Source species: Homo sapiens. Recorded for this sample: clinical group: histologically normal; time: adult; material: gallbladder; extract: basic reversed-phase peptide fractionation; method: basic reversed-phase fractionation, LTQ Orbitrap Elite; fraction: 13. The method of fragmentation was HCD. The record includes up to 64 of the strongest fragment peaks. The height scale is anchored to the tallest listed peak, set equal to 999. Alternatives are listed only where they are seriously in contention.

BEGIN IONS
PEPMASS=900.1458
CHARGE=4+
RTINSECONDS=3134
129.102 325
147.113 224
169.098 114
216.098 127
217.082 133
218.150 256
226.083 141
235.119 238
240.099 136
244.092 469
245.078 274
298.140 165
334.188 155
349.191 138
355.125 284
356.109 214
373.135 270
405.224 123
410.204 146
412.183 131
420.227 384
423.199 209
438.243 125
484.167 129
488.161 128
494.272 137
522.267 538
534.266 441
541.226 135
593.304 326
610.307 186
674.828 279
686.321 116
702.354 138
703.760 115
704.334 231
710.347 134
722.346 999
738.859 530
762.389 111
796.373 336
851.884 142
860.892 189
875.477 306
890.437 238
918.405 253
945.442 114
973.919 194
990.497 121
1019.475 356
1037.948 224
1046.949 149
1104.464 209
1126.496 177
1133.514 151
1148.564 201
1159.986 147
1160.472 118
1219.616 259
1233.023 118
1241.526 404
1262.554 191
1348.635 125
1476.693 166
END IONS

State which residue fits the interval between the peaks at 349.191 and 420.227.
The difference is 71.036, which corresponds to alanine (A), residue mass 71.037.

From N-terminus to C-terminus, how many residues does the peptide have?
34 amino acid residues.

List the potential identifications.
STPHVAEPAENEQDEQDEN[Deamidated]GAEASADLRADAMAK (confidence 99%)

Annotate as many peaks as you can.
147.11 [y(1)], 218.15 [y(2)], 349.19 [y(3)], 420.23 [y(4)], 762.39 [y(7)], 875.48 [y(8)], 438.24 [y(8)++], 990.50 [y(9)], 1148.56 [y(11)], 1219.62 [y(12)], 610.31 [y(12)++], 1348.64 [y(13)], 674.83 [y(13)++], 710.35 [y(14)++], 1476.69 [y(15)], 738.86 [y(15)++], 796.37 [y(16)++], 860.89 [y(17)++], 918.41 [y(18)++], 1046.95 [y(20)++], 1104.46 [y(21)++], 1233.02 [y(23)++], 423.20 [b(4)], 522.27 [b(5)], 593.30 [b(6)], 722.35 [b(7)], 410.20 [b(8)++], 890.44 [b(9)], 1019.48 [b(10)], 1133.51 [b(11)], 1262.55 [b(12)], 129.10 [y(1)-H2O], 851.88 [y(17)-H2O++], 973.92 [y(19)-NH3++], 1037.95 [y(20)-H2O++], 1159.99 [y(22)-NH3++], 704.33 [b(7)-H2O], 494.27 [a(5)], 169.10 [int(PA)], 216.10 [int(EN-CO)], 217.08 [int(DE-CO)], 226.08 [int(EN-H2O)], 235.12 [int(PH)], 244.09 [int(EN)], 245.08 [int(DE)], 298.14 [int(AEP)], 334.19 [int(PHV)], 355.13 [int(ENE-H2O)], 373.14 [int(ENE)], 405.22 [int(PHVA)], 412.18 [int(PAEN)], 488.16 [int(DEQD)], 534.27 [int(PHVAE)], 541.23 [int(PAENE)]

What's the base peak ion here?
m/z 722.346 is b(7): the first 7 residues (STPHVAE), charge 1+.

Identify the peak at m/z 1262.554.
m/z 1262.554 corresponds to b(12), i.e. the first 12 residues (STPHVAEPAENE), charge 1+.

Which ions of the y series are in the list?
y1, y2, y3, y4, y7, y8, y9, y11, y12, y13, y14, y15, y16, y17, y18, y20, y21 and y23.

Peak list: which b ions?
b4, b5, b6, b7, b8, b9, b10, b11 and b12.